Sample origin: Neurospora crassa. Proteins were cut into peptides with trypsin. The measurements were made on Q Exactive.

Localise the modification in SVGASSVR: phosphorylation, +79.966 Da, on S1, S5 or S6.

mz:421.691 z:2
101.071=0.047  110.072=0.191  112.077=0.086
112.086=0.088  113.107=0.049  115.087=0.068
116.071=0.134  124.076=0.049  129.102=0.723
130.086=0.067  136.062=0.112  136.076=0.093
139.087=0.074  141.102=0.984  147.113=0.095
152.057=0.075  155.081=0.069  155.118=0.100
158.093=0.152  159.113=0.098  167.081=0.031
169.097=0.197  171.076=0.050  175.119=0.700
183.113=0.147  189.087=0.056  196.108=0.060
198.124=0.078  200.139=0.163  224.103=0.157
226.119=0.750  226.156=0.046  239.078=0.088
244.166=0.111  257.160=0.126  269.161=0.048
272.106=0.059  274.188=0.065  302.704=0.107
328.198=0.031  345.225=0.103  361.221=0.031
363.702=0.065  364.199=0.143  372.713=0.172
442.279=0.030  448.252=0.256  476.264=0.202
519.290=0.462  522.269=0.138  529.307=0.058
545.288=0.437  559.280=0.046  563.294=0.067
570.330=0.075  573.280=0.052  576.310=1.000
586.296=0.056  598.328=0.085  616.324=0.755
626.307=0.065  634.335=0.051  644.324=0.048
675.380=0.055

The position is S1, as in S[Phospho]VGASSVR. The site that agrees with y4 at 448.252, y5 at 519.290 and y6 at 576.310 is S1 and not S5. Supporting ion data: y4 at 448.252, y5 at 519.290 and y6 at 576.310. Fit: S1, not S6.

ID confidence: 0.99
Explained peaks:
y1	175.12
y2	274.19
y3	361.22
y4	448.25
y5	519.29
y6	576.31
y7	675.38
y1-NH3	158.09
y2-NH3	257.16
y6-NH3	559.28
b2-H3PO4	169.10
b3-H3PO4	226.12
a2	239.08
R-NH3 immonium	112.09